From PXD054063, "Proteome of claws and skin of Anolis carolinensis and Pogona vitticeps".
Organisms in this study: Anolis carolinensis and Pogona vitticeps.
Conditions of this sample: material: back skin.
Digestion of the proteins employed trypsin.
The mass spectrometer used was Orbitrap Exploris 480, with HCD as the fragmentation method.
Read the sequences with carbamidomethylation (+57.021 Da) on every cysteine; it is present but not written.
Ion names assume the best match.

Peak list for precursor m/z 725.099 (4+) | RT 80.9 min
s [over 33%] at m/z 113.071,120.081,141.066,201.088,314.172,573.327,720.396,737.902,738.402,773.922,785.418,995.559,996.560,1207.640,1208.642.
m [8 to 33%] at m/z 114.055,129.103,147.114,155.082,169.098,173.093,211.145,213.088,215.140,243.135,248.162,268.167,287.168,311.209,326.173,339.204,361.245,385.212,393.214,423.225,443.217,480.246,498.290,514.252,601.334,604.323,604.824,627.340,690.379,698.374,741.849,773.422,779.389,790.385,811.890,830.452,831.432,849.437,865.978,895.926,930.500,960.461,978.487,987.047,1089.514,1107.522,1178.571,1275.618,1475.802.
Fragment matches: 120.081 (F immonium) | 129.103 (y1-H2O) | 147.114 (y1) | 248.162 (y2) | 287.168 (y5^2) | 326.173 (internal-PDL) | 361.245 (y3) | 573.327 (y5) | 720.396 (y6) | 811.890 (b13^2) | 831.432 (y7-H2O) | 849.437 (y7) | 895.926 (b15^2) | 960.461 (b16^2) | 978.487 (y8) | 1089.514 (y9-H2O) | 1107.522 (y9) | 1178.571 (y10) | 1275.618 (y11)
Sequence: PFGNTHNK[+43.0058]YKMNFPAEEEFPDLTK (15%) / PFGNTHNKYK[+43.0058]MNFPAEEEFPDLTK (15%) / [+43.0058]-PFGNTHNKYKMNFPAEEEFPDLTK (10%)
Observed mass: 2896.367 Da